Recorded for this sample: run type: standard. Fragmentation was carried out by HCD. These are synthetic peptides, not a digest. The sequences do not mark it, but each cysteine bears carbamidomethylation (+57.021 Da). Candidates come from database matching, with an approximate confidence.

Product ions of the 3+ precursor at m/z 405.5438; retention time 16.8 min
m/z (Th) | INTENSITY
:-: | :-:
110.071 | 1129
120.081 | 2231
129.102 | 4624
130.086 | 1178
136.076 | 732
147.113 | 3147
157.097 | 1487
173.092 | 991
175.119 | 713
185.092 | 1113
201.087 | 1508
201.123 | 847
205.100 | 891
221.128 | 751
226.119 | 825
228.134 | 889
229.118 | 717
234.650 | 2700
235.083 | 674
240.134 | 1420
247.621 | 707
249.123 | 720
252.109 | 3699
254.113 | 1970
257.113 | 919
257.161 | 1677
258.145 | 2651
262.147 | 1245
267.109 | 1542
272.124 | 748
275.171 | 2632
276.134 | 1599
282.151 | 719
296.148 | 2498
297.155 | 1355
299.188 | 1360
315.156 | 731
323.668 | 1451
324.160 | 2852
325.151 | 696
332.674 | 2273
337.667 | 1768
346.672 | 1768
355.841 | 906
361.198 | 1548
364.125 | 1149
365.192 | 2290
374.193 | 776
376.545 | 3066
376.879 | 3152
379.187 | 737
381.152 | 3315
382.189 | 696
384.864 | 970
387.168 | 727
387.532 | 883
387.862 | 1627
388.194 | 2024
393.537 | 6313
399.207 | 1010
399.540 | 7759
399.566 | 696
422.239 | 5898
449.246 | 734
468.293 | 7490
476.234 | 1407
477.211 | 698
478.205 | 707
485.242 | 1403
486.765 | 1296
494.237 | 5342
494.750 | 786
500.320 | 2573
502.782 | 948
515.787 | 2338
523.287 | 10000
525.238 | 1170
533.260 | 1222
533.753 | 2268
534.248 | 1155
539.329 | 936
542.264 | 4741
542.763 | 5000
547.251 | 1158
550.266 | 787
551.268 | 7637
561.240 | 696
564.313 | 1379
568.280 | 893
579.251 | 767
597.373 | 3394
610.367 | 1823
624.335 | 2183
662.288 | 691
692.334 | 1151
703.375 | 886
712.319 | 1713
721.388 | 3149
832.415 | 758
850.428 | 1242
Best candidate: INHEPTTFQK, probability 0.99
Mods: none; Elemental formula: C54H83N15O17; Calculated monoisotopic mass: 1213.6091 Da; Mass error: +0.4 ppm; Share of listed intensity explained: 54%; Observed mass: 1213.610 Da; Order not fixed by the main ion series: none
Labelled peaks:
110.071: imm(H)
120.081: imm(F)
129.102: y1-H2O
130.086: y1-NH3
147.113: y1
221.128: TF-CO internal
228.134: b2
247.621: b4 2+
249.123: TF internal
252.109: NH internal
257.161: y2-H2O
258.145: y2-NH3
262.147: y4 2+
267.109: HE internal
275.171: y2
276.134: FQ internal
296.148: b5 2+
337.667: b6-H2O 2+
346.672: b6 2+
361.198: y6 2+
365.192: b3
381.152: NHE internal
388.194: b7-H2O 2+
399.540: p-H2O 3+
422.239: y3
477.211: b4-NH3
478.205: NHEP internal
485.242: y8-H2O 2+
494.237: b4
523.287: y4
542.264: y9-H2O 2+
542.763: y9-H2O 2+ isotope
551.268: y9 2+
624.335: y5
692.334: b6
703.375: y6-H2O
721.388: y6
832.415: y7-H2O
850.428: y7